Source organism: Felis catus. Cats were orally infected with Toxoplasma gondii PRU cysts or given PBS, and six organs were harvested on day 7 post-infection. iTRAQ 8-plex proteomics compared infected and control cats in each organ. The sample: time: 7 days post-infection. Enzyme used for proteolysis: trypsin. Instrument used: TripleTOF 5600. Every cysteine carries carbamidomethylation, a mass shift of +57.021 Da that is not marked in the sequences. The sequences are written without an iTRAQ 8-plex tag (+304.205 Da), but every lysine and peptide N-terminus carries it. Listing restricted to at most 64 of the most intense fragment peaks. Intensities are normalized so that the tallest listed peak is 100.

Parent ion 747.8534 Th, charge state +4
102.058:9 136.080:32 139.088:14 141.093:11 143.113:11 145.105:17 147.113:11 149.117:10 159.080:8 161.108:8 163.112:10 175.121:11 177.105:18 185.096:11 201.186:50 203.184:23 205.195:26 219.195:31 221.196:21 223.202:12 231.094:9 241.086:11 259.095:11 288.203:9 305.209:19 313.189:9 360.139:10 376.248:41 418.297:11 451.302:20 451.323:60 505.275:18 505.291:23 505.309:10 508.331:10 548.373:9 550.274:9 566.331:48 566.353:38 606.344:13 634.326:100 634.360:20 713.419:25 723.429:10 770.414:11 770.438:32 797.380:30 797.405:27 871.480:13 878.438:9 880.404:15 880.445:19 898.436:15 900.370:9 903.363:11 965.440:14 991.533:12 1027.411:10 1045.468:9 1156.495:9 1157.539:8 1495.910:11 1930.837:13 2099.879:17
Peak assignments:
- y1, 451.32
- y2, 566.35
- y3, 713.42
- y4, 770.44
- y5, 871.48
- b1, 376.25
- b2, 505.29
- b3, 634.33
- b4, 797.41
- b5, 898.44
- b13(2+), 965.44
- b5-18, 880.45
- b15-18, 2099.88
- a3, 606.34
- int TEE, 360.14
What it could be:
1. AEEYTEETEEREESTTGFDK | 99%
PTMs: only the fixed ones
Calculated monoisotopic mass: 2987.3981 Da
Intensity explained: 38%
Source protein: Thyroid hormone receptor associated protein 3 (THRAP3, A0ABI7YUA9)
Protein positions: 796-815
Species: Felis catus
Measured neutral mass: 2987.384 Da